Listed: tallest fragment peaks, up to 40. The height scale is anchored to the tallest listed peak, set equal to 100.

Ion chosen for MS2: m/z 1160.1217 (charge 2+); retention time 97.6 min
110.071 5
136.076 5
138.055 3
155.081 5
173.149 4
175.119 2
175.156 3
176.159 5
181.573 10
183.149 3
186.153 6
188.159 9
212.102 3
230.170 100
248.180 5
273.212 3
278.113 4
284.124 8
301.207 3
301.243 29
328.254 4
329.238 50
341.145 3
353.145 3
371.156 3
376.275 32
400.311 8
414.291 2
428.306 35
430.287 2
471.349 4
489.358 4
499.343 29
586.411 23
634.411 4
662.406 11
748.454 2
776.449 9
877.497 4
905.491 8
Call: [TMT6plex]-VVAYNEWGPGESSQPIK[TMT6plex]
Posterior probability: 0.99
Also possible: none close
Modifications: a TMT 6/10/11-plex tag on the N-terminus and a TMT 6/10/11-plex tag on K17
Elemental formula: C100[13C]8H165N23[15N]2O31
Share of listed intensity explained: 84%
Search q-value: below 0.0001
Organism: Mus musculus
Neutral mass: 2318.229 Da
Residues the ladder does not order: W7-Q14
Matched peaks:
imm(Y) 136.076
internal-GP 155.081
internal-GPG 212.102
intact tag 230.170
internal-YN 278.113
internal-PGE 284.124
a1 301.243
b1 329.238
internal-GPGE 341.145
internal-PGES 371.156
y1 376.275
a2 400.311
b2 428.306
a3 471.349
y2 489.358
b3 499.343
y3 586.411
a4 634.411
b4 662.406
a5 748.454
b5 776.449
a6 877.497
b6 905.491

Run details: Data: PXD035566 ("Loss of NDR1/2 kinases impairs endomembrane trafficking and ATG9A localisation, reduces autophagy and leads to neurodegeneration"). The sample analysed here came from Mus musculus. Conditions of this sample: strain: C57BL/6J background; material: hippocampus; time: postnatal day 20; extract: total proteome (phospho-enrichment flow-through), high-pH reversed-phase fraction; tmt mix: 5 control and 5 Ndr1/2 double knockout hippocampi; fraction: high-pH fraction 4. Digestion enzyme: trypsin. The peptide ions were fragmented by HCD; the mass spectrometer was Orbitrap Eclipse.